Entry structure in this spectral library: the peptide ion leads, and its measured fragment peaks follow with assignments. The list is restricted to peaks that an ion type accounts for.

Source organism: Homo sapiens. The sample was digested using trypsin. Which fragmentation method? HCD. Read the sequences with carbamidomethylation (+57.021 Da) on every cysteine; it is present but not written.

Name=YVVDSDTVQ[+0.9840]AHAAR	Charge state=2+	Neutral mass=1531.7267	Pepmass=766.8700
110.0712 ... 9 (H immonium)
136.0754 ... 79 (Y immonium)
175.1187 ... 5 (y1)
235.1439 ... 100 (a2)
263.1391 ... 41 (b2)
314.1696 ... 17 (internal-VVD)
317.1909 ... 5 (y3)
525.2852 ... 6 (y5)
654.3247 ... 8 (y6)
854.4462 ... 6 (y8)
1056.4875 ... 6 (y10)
1171.5354 ... 29 (y11)
1270.5787 ... 20 (y12)
Confidence: confident, 99%

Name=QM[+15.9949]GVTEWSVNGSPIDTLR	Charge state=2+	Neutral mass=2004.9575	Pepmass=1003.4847
175.1197 ... 11 (y1)
276.1013 ... 13 (b2)
316.0959 ... 8 (b3-NH3)
333.1221 ... 10 (b3)
389.2496 ... 22 (y3)
415.1630 ... 13 (b4-NH3)
432.1887 ... 9 (b4)
516.2111 ... 10 (b5-NH3)
645.2577 ... 10 (b6-NH3)
714.4153 ... 62 (y6)
801.4311 ... 7 (y7)
831.3406 ... 10 (b7-NH3)
858.4636 ... 34 (y8)
972.5108 ... 66 (y9)
994.4780 ... 71 (p-H2O^2)
994.9841 ... 100 (p-NH3^2)
1071.5721 ... 27 (y10)
1158.6125 ... 73 (y11)
1344.6970 ... 57 (y12)
1473.7206 ... 12 (y13)
1474.7158 ... 14 (y13 M+1)
1574.7618 ... 56 (y14)
1730.8604 ... 12 (y16)
Confidence: confident, 99%

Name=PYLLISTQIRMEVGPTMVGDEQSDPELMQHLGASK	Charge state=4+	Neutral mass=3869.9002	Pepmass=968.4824
136.0758 ... 6 (Y immonium)
227.1029 ... 7 (internal-PE)
233.1287 ... 80 (a2)
261.1237 ... 98 (b2)
362.2037 ... 21 (y4)
374.2078 ... 100 (b3)
459.2971 ... 27 (a4)
475.2865 ... 13 (y5)
487.2924 ... 72 (b4)
572.3818 ... 12 (a5)
593.3557 ... 5 (b10^2)
593.8542 ... 7 (b10^2 M+1)
600.3763 ... 39 (b5)
605.8168 ... 63 (y11^2)
612.3463 ... 13 (y6)
663.3286 ... 5 (y12^2)
687.4070 ... 9 (b6)
706.8475 ... 5 (y13^2)
723.3921 ... 19 (b12^2)
740.4043 ... 9 (y7)
772.9305 ... 8 (b13^2)
801.4426 ... 7 (b14^2)
835.3972 ... 7 (y15^2)
835.8986 ... 8 (y15^2 M+1)
871.4456 ... 14 (y8)
891.4861 ... 5 (b16-H2O^2)
916.5245 ... 7 (b8)
921.4221 ... 14 (y17^2)
921.9196 ... 18 (y17^2 M+1)
970.9612 ... 8 (y18^2)
984.5350 ... 9 (y9)
985.8074 ... 5 (y27^3)
1015.5545 ... 5 (b18^2)
1029.5895 ... 4 (b9)
1036.4897 ... 4 (y19^2)
1062.1869 ... 6 (y29^3)
1091.1875 ... 21 (y30^3)
1128.8853 ... 19 (y31^3)
1135.5250 ... 14 (y21^2)
1164.0356 ... 17 (y22^2)
1166.5791 ... 14 (y32^3)
1204.2758 ... 12 (y33^3)
1210.6263 ... 39 (y11)
1325.6501 ... 6 (y12)
1412.6824 ... 7 (y13)
1445.7865 ... 5 (b12)
1544.8517 ... 8 (b13)
1545.8418 ... 9 (b13 M+1)
1601.8826 ... 5 (b14)
Confidence: confident, 99%